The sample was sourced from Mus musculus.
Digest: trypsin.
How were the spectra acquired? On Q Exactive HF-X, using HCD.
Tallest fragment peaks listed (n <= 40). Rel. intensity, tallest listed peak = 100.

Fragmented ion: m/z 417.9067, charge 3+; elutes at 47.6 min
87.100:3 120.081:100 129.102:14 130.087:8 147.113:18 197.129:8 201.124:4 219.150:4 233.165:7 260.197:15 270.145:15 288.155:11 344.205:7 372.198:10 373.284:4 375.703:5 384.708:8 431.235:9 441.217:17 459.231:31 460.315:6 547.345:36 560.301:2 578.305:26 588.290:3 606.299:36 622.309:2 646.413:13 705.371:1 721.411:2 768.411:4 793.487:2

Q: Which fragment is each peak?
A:
- y1, 147.113
- y2, 260.197
- y3, 373.284
- y4, 460.315
- y5, 547.345
- y6, 646.413
- y7, 793.487
- b4, 372.198
- b5, 459.231
- b6, 606.299
- b7, 705.371
- y1-H2O, 129.102
- y1-NH3, 130.087
- b5-H2O, 441.217
- b6-H2O, 588.290
- a4, 344.205
- a5, 431.235
- a6, 578.305
- internal SL, 201.124
- internal SSL-H2O, 270.145
- internal SSL, 288.155
- imm F, 120.081

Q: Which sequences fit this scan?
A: {"RGSASFVSSLLK": "99%"}